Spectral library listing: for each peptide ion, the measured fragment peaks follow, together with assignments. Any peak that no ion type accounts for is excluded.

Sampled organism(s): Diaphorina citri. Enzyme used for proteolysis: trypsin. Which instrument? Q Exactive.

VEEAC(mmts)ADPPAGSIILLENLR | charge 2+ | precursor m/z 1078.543
175.12=10.4 "y1";
201.12=18.1 "a2";
229.12=32.8 "b2";
266.15=6.3 "internal PPA";
288.20=5.3 "y2";
312.12=9.6 "internal EEA-H2O";
313.15=5.3 "internal PAGS";
330.13=17.2 "internal EEA";
336.07=10.0 "internal C(mmts)AD";
358.16=34.1 "b3";
402.25=9.7 "y3";
407.11=9.8 "internal AC(mmts)AD";
421.12=6.2 "internal EAC(mmts)A";
429.20=15.1 "b4";
523.29=6.6 "internal PPAGSI";
531.29=12.6 "y4";
578.20=6.5 "b5";
644.37=12.2 "y5";
696.91=58.9 "y13^2";
757.46=19.5 "y6";
764.26=9.4 "b7";
870.54=8.2 "y7";
1295.77=18.3 "y12";
1392.82=100.0 "y13";
1507.84=11.2 "y14"
Confidence: high, 99%

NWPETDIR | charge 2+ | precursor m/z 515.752
74.06=16.0 "imm(T)";
84.04=18.2 "imm(E-H2O)";
86.10=100.0 "imm(L/I)";
87.06=8.4 "a1";
88.04=9.2 "imm(D)";
158.09=6.8 "y1-NH3";
159.09=34.6 "imm(W)";
175.12=28.2 "y1";
273.13=75.0 "a2";
283.12=6.7 "b2-H2O";
284.10=9.6 "b2-NH3";
288.20=66.7 "y2";
301.13=7.3 "b2";
328.15=9.1 "internal PET";
365.69=13.3 "y6^2";
633.32=11.1 "y5";
730.37=68.8 "y6"
Confidence: fairly high, 95%

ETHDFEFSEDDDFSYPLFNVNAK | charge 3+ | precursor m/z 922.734
211.14=11.4 "internal PL";
217.08=5.8 "internal SE";
217.10=3.8 "internal FS-H2O";
218.15=3.7 "y2";
231.06=6.8 "internal DD";
235.11=8.5 "internal FS";
253.09=6.3 "internal HD";
262.12=6.3 "internal FN";
315.17=3.6 "y3-NH3";
332.19=15.9 "y3";
346.09=9.7 "internal DDD";
350.15=4.6 "b3-H2O";
358.21=5.1 "internal PLF";
431.26=8.0 "y4";
451.76=20.0 "y8^2";
452.26=22.9 "y8^2 isotope";
465.17=9.1 "b4-H2O";
472.25=12.2 "internal PLFN";
483.18=7.6 "b4";
533.29=3.9 "y9^2";
545.31=20.4 "y5";
571.32=10.0 "internal PLFNV";
630.25=11.5 "b5";
685.36=3.8 "internal PLFNVN";
692.37=27.4 "y6";
741.28=8.7 "b6-H2O";
759.29=18.5 "b6";
805.46=13.6 "y7";
885.48=7.1 "y8-NH3";
888.35=6.9 "b7-H2O";
902.51=100.0 "y8";
906.36=16.8 "b7";
975.37=5.1 "b8-H2O";
993.39=4.3 "b8";
1065.56=13.0 "y9";
1066.58=13.1 "y9 isotope";
1152.61=14.5 "y10";
1449.50=4.0 "b12-H2O";
1450.51=5.4 "b12-H2O isotope";
1467.53=12.2 "b12";
1468.52=14.3 "b12 isotope";
1683.60=6.7 "b14-H2O"
Confidence: high, 99%

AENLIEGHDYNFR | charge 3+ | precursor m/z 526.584
110.07=42.0 "imm(H)";
120.08=25.3 "imm(F)";
136.08=64.7 "imm(Y)";
173.09=100.0 "a2";
175.12=20.4 "y1";
200.14=61.5 "internal NL-CO";
201.09=59.8 "b2";
202.09=8.2 "b2 isotope";
228.13=39.6 "internal NL";
315.13=25.0 "b3";
426.20=17.7 "y6^2";
436.23=16.9 "y3";
454.70=33.2 "y7^2";
510.22=20.4 "y8-H2O^2";
510.72=38.8 "y8-NH3^2";
519.22=39.9 "y8^2";
575.77=29.0 "y9^2";
576.27=34.0 "y9^2 isotope";
599.30=44.2 "y4";
714.32=34.6 "y5";
908.41=39.6 "y7";
1037.44=32.8 "y8"
Confidence: high, 99%